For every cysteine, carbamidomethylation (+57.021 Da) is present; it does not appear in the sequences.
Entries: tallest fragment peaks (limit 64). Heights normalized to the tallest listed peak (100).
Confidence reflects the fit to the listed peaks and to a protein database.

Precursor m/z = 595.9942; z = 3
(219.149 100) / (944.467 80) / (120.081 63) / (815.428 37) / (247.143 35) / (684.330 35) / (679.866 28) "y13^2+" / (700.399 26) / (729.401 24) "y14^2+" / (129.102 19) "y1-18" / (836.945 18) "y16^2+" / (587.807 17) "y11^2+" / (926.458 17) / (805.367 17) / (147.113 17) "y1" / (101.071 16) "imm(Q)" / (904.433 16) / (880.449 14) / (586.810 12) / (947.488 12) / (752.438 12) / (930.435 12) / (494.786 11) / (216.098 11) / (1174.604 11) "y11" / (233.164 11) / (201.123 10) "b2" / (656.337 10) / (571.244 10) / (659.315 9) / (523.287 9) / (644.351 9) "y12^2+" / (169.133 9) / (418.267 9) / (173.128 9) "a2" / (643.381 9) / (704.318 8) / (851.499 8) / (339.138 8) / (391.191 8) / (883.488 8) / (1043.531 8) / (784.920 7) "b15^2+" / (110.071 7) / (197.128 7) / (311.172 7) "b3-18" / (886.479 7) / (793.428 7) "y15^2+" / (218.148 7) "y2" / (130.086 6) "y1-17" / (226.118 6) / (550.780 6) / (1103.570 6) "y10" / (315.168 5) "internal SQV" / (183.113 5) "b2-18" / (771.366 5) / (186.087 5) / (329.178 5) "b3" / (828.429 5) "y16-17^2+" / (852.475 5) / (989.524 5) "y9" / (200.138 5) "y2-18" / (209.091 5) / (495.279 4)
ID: ISQVAIANAEKESQVAK (confidence 99%)
Chemical formula: C76H132N22O27; Calculated mass: 1784.9632 Da; Error: -1.4 ppm; Intensity explained: 26%; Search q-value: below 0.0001
Apparently also in the isolation window: RPDDSLPVVTNEQGEK, 3+, precursor 595.30. Ions: 571.244 = b5 | 684.330 = b6 | 704.318 = y6 | 805.367 = y7 | 880.449 = b8 | 904.433 = y8

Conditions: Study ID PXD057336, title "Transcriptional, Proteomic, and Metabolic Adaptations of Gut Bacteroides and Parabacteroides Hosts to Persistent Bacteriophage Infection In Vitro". Enzyme: trypsin. MS instrument: Orbitrap Exploris 480 | fragmentation: HCD.